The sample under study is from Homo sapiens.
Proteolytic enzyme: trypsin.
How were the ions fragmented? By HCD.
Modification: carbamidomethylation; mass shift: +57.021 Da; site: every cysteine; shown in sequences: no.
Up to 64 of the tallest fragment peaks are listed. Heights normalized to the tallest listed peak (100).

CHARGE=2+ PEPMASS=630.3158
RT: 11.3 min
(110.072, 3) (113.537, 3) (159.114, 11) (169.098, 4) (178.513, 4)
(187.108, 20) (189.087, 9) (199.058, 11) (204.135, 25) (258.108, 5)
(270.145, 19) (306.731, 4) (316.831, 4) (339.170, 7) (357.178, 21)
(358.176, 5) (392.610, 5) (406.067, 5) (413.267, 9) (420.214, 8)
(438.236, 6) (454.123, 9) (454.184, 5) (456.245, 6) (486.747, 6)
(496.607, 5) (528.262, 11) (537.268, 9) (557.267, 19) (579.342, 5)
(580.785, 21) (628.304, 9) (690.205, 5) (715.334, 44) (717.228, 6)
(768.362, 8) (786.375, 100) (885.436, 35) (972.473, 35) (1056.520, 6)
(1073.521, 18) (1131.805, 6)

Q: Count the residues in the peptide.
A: Its length is 13 residues.

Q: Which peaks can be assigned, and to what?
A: 204.135 = y2 | 420.214 = y4 | 557.267 = y5 | 628.304 = y6 | 715.334 = y7 | 358.176 = y7^2 | 786.375 = y8 | 885.436 = y9 | 972.473 = y10 | 486.747 = y10^2 | 1073.521 = y11 | 537.268 = y11^2 | 580.785 = y12^2 | 187.108 = b2 | 768.362 = y8-H2O | 528.262 = y11-H2O^2 | 169.098 = b2-H2O | 270.145 = b3-H2O | 357.178 = b4-H2O | 456.245 = b5-H2O | 159.114 = a2 | 189.087 = ST internal | 110.072 = H immonium

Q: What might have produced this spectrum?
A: VSTSVASAHTDGK - near certain

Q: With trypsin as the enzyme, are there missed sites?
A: Zero.

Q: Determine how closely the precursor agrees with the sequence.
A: The calculated value is m/z 630.3149, and the resulting error is +1.4 ppm.

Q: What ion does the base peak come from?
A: What appears at m/z 786.375 is y8, namely the last 8 residues (ASAHTDGK), charge 1+.

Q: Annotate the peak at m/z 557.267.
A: At m/z 557.267 the ion is y5, which denotes the last 5 residues (HTDGK), charge 1+.